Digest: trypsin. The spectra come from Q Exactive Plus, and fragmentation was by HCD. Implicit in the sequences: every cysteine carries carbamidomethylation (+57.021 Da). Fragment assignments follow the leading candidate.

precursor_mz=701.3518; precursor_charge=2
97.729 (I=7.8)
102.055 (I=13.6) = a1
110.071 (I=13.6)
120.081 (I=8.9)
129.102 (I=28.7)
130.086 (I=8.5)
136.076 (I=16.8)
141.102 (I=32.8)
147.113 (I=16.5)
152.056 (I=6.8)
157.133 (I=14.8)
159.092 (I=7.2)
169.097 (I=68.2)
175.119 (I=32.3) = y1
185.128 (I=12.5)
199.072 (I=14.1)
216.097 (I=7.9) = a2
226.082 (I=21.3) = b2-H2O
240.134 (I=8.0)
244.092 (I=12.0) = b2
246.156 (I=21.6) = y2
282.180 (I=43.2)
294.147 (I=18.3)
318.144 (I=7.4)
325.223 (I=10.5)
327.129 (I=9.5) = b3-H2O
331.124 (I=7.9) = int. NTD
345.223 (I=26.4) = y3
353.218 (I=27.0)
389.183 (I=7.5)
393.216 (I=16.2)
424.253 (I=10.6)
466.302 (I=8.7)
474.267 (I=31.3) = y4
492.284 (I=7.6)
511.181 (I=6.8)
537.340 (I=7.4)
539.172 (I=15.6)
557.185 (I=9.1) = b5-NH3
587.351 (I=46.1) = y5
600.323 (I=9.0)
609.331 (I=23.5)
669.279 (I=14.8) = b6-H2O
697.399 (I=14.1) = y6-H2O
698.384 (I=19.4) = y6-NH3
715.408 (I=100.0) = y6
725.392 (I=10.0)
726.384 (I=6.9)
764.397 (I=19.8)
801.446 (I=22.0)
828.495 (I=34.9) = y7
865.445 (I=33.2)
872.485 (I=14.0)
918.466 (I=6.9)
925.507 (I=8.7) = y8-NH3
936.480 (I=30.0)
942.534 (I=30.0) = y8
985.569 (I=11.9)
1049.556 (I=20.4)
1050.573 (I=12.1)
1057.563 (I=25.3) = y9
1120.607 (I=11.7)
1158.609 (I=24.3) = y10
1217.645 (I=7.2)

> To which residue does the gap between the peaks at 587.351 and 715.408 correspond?
The spacing of 128.057 matches glutamine (Q), whose residue mass is 128.059.

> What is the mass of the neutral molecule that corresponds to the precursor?
The m/z less the proton mass (1.00728), all multiplied by 2, is 1400.689 Da.

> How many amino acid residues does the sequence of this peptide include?
12 residues.

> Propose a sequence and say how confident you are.
ENTDNIQLEVAR - 99%
Another precursor seems to contribute: LAPALATGNTVVM(ox)K (2+, m/z 701.39): y1 147.113, b2 185.128, b3 282.180, y2 294.147, b4 353.218, y3 393.216, b5 466.302, y4 492.284, b6 537.340, y7 764.397, y8 865.445, y9 936.480, y11 1120.607, y12 1217.645